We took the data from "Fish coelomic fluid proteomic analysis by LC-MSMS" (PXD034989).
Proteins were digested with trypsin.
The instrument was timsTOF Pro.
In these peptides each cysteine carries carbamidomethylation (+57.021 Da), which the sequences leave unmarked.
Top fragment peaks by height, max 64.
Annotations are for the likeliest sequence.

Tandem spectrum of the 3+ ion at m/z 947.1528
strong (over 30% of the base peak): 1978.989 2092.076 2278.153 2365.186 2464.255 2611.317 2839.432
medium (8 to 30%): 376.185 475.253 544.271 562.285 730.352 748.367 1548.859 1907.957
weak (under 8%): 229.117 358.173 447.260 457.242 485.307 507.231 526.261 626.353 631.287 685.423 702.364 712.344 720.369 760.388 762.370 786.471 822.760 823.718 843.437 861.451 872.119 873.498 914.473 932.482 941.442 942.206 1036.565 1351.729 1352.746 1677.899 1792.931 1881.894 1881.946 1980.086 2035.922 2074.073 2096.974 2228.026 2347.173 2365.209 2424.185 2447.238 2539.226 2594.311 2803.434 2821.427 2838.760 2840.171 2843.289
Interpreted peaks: 2365.186 is y21, 1978.989 is y18, 2092.076 is y19, 2278.153 is y20, 2839.432 is precursor, 2611.317 is y23, 2464.255 is y22, 1907.957 is y17, 475.253 is b4, 376.185 is b3, 562.285 is b5, 1548.859 is y14, 748.367 is b6, 544.271 is b5-H2O, 730.352 is b6-H2O, 485.307 is y4, 843.437 is b7-H2O, 358.173 is b3-H2O, 457.242 is b4-H2O, 861.451 is b7, 1792.931 is y16, 1677.899 is y15, 447.260 is a4, 2347.173 is y21-H2O, 932.482 is b8, 1352.746 is y12, 873.498 is y8, 626.353 is y11++, 2594.311 is y23-NH3, 2447.238 is y22-NH3, 1036.565 is y9, 914.473 is b8-H2O, 2074.073 is y19-H2O, 685.423 is y6, 786.471 is y7, 720.369 is a6, 229.117 is b2
Candidate sequences: {"EVFVSWLADDEPVTSKYSTSLPIQK": "99%"}
PTMs: none | Chemical formula: C130H199N29O42 | Theoretical neutral mass: 2838.4327 Da | Precursor mass error: +1.3 ppm | Explained intensity: 90% | Bond coverage: 17 of 24 | Measured neutral mass: 2838.437 Da | Order taken from the database: E1-V2, P12-V13, S15-K16, S20-L21, P22-K25